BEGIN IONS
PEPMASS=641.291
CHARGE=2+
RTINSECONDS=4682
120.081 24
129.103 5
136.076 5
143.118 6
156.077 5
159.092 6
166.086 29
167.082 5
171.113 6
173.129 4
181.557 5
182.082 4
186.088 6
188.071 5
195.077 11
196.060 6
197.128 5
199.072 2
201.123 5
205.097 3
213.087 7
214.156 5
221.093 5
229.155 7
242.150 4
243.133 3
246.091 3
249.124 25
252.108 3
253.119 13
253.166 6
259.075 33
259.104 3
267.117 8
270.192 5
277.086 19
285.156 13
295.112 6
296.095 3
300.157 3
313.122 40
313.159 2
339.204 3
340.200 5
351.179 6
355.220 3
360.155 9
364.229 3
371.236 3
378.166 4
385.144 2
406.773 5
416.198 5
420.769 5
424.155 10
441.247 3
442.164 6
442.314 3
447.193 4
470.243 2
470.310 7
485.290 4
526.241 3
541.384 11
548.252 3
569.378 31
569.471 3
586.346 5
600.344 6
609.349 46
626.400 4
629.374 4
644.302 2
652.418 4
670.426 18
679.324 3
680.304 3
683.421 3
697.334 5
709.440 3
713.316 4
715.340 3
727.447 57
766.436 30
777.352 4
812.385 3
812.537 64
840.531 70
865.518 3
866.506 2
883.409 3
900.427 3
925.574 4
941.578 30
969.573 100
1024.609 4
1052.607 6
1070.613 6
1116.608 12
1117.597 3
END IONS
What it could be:
#1 QIWDTAGQESF	90%
Molecular formula: C57H80N14O20; Explained intensity: 9%; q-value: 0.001; Precursor neutral mass: 1280.567 Da
Interpreted peaks: imm. F 120.08; imm. W 159.09; y1+ 166.09; a2+ 214.16; b2+ 242.15; y2+ 253.12; b5+ 644.30; b6-H2O+ 697.33; b6+ 715.34; b8+ 900.43

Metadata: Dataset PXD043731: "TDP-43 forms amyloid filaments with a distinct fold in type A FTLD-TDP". The sample material stems from Homo sapiens. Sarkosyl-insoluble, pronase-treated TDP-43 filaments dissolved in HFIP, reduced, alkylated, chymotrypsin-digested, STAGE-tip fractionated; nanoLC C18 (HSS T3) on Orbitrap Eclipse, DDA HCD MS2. The digest was prepared with chymotrypsin. Spectra were recorded on Orbitrap Eclipse using HCD fragmentation.